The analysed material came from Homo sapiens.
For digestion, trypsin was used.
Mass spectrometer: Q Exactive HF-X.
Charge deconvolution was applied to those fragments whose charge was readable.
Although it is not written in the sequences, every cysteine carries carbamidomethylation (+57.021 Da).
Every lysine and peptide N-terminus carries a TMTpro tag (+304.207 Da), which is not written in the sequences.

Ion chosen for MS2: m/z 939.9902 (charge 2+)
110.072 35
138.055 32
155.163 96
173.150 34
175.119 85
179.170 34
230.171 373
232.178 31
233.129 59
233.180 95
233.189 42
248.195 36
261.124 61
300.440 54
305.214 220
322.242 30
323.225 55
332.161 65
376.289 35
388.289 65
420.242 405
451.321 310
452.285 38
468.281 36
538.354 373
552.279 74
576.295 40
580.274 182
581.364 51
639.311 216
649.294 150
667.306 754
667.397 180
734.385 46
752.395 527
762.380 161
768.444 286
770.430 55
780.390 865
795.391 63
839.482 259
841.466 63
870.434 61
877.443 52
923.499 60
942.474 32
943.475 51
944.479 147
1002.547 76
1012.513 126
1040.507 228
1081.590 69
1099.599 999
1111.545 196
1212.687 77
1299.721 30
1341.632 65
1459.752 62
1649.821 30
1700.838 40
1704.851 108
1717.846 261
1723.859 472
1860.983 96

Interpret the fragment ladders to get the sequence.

In neutral form, the 2+ precursor at m/z 939.9902 has a mass of 1877.966 Da.

Series: y; read from: C-terminus; start: water plus a proton (19.018):
y1 451.321: +432.303 = K(+304.21)
y2 538.354: +87.033 = S
y3 667.397: +129.043 = E
y4 768.444: +101.047 = T
y5 839.482: +71.038 = A
y6 1002.547: +163.065 = Y
y7 1099.599: +97.052 = P
y8 1212.687: +113.088 = L/I
y9 1299.721: +87.034 = S
y10 1459.752: +160.031 = C(+57.02)
From the last y ion to the intact peptide (MH+): 419.22 = D with the terminal +304.21

b series | from N-terminus | start H+ (1.007):
b1 420.242: +419.235 = D with the terminal +304.21
b2 580.274: +160.032 = C(+57.02)
b3 667.306: +87.032 = S
b4 780.390: +113.084 = L/I
b5 877.443: +97.053 = P
b6 1040.507: +163.064 = Y
b7 1111.545: +71.038 = A
b9 1341.632: +230.087 = a gap that could be E + T
Step from the final b ion to the whole peptide (MH+ - H2O): 519.33 = a gap that could be K(+304.21) + S

Match = DCSLPYATESK, mass (calc.) = 1877.969 Da. Caveat: nothing in these steps tells L from I.

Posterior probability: 0.99
Peak assignments: 451.321 (y1), 538.354 (y2), 667.397 (y3), 768.444 (y4), 839.482 (y5), 1002.547 (y6), 1099.599 (y7), 1212.687 (y8), 1299.721 (y9), 1459.752 (y10), 420.242 (b1), 580.274 (b2), 667.306 (b3), 780.390 (b4), 877.443 (b5), 1040.507 (b6), 1111.545 (b7), 1341.632 (b9), 1081.590 (y7-H2O), 649.294 (b3-H2O), 762.380 (b4-H2O), 552.279 (a2), 639.311 (a3), 752.395 (a4), 1012.513 (a6), 233.129 (int(PY-CO)), 261.124 (int(PY)), 332.161 (int(PYA)), 305.214 (cleaved tag)